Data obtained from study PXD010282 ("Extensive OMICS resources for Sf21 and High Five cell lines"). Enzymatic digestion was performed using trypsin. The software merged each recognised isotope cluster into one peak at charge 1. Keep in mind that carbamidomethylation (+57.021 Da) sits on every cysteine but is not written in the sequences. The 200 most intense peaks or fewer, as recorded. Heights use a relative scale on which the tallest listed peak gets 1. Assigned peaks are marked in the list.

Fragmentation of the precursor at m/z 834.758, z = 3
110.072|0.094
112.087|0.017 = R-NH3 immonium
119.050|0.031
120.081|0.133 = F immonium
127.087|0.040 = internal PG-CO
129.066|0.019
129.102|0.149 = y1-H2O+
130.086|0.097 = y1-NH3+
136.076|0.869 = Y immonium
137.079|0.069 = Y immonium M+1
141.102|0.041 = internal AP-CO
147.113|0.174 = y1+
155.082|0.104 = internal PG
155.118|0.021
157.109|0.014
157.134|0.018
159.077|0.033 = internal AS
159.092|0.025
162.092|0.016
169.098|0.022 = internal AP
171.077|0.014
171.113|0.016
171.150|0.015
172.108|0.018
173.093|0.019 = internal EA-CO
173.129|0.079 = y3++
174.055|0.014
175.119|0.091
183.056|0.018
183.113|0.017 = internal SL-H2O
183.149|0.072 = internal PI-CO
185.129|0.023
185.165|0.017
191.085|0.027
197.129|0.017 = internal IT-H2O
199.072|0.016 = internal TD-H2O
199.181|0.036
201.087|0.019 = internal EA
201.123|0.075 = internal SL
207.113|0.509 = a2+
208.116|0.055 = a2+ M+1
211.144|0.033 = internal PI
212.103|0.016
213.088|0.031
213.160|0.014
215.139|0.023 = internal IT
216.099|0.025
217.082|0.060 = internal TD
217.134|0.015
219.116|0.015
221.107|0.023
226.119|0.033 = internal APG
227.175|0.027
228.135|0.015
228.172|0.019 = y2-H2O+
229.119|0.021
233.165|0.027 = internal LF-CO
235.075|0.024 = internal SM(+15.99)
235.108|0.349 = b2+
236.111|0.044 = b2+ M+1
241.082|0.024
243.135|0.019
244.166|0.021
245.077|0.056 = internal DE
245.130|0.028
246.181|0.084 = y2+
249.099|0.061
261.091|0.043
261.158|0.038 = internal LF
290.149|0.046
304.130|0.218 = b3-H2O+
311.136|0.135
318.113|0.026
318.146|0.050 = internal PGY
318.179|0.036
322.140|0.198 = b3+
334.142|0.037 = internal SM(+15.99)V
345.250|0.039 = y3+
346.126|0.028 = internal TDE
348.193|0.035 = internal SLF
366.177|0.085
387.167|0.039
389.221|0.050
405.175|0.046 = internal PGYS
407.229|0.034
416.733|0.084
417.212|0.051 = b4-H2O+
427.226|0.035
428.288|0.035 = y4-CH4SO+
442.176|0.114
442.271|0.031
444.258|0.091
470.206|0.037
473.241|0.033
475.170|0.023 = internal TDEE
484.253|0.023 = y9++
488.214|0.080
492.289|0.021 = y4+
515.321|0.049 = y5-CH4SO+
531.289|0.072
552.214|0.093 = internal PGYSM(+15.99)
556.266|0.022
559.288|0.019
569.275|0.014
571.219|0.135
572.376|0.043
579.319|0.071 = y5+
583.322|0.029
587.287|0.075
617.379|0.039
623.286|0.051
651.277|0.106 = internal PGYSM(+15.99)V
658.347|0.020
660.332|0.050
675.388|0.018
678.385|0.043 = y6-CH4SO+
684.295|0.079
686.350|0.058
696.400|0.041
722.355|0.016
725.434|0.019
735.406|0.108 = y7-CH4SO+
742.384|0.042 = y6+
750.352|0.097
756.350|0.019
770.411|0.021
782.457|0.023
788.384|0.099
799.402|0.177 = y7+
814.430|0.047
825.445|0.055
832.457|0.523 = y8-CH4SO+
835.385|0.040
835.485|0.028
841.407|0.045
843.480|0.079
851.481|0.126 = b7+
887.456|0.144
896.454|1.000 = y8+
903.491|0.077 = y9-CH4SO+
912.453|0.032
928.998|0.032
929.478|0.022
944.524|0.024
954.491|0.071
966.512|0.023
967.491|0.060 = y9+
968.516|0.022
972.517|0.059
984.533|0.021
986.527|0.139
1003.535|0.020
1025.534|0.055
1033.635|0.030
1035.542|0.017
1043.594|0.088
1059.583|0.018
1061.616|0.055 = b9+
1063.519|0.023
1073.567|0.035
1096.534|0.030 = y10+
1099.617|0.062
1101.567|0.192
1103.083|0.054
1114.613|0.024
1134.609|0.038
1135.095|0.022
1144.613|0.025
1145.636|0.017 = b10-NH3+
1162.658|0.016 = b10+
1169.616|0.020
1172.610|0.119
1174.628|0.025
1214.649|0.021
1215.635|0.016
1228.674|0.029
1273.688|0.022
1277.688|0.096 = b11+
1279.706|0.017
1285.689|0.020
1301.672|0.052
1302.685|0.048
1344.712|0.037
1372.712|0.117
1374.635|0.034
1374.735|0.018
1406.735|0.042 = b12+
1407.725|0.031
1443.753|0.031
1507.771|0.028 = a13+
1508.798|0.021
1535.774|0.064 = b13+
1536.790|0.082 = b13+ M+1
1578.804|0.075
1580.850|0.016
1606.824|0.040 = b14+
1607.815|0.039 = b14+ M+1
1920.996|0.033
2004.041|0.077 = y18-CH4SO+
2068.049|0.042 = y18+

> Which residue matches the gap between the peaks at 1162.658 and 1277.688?
Between the peaks lies a gap of 115.030, matching aspartate (D), for which the residue mass is 115.027.

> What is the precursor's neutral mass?
2501.252 Da, the result of (m/z minus 1.00728) times 3.

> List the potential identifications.
YASLFLRPITDEEAPGYSM(+15.99)VVK, 0.99

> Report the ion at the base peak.
m/z 896.454 represents y8+, namely the last 8 residues (PGYSMVVK), charge 1+.

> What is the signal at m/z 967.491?
m/z 967.491 = y9+; the last 9 residues (APGYSMVVK), charge 1+.

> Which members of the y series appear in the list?
y1, y2, y3, y4, y5, y6, y7, y8, y9, y10 and y18.